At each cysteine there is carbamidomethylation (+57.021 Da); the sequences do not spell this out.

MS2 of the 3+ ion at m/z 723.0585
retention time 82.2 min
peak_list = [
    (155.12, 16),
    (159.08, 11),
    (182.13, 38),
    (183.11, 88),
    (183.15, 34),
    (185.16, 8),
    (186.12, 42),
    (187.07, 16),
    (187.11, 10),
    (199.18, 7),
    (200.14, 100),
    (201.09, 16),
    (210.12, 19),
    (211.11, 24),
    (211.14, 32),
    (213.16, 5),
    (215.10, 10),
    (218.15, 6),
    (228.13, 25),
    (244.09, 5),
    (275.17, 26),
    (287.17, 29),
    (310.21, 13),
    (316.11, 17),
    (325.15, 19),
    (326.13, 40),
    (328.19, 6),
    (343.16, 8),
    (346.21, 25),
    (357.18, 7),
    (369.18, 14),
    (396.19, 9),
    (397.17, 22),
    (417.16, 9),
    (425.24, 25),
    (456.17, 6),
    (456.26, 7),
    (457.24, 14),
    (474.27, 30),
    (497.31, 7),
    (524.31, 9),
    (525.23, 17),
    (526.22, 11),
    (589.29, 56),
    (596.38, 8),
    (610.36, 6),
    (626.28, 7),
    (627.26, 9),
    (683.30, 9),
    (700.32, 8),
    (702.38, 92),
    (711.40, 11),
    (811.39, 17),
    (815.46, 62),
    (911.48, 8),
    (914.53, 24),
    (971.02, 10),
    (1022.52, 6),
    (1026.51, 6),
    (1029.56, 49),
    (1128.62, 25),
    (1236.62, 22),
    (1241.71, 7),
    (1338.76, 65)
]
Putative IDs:
1) QVDAETGKPLVDVILDQAGAK [0.99]
Share of listed intensity explained: 83%
Cleavages seen: 14 of 20
Precursor neutral mass: 2166.154 Da
Order not fixed by the main ion series: Q1-V2, A4-K8, A20-K21
Fragment annotation: 159.08: int TG, 183.15: int PL-CO, 185.16: int LV-CO, 186.12: int GK, 187.07: int DA, 187.11: int VD-CO, 200.14: a2+, 201.09: int AE, 210.12: b2-H2O+, 211.11: b2-NH3+, 211.14: int PL, 213.16: int LV, 215.10: int VD, 218.15: y2+, 228.13: b2+, 244.09: int DQ, 275.17: y3+, 287.17: int TGK, 310.21: int PLV, 316.11: int DAE, 325.15: b3-H2O+, 326.13: b3-NH3+, 328.19: int LVD, 343.16: b3+, 346.21: y4+, 357.18: int LDQ, 396.19: b4-H2O+, 397.17: b4-NH3+, 417.16: int DAET, 425.24: int PLVD, 457.24: y5-NH3+, 474.27: y5+, 524.31: int PLVDV, 525.23: b5-H2O+, 526.22: b5-NH3+, 589.29: y6+, 626.28: b6-H2O+, 627.26: b6-NH3+, 683.30: b7-H2O+, 702.38: y7+, 811.39: b8-H2O+, 815.46: y8+, 911.48: b17++, 914.53: y9+, 1022.52: b10-NH3+, 1029.56: y10+, 1128.62: y11+, 1236.62: b12-NH3+, 1241.71: y12+, 1338.76: y13+

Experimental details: Sample species: Microbacterium sp. Conditions of this sample: strain: HG3. Proteins were proteolysed with trypsin. Run on Q Exactive HF.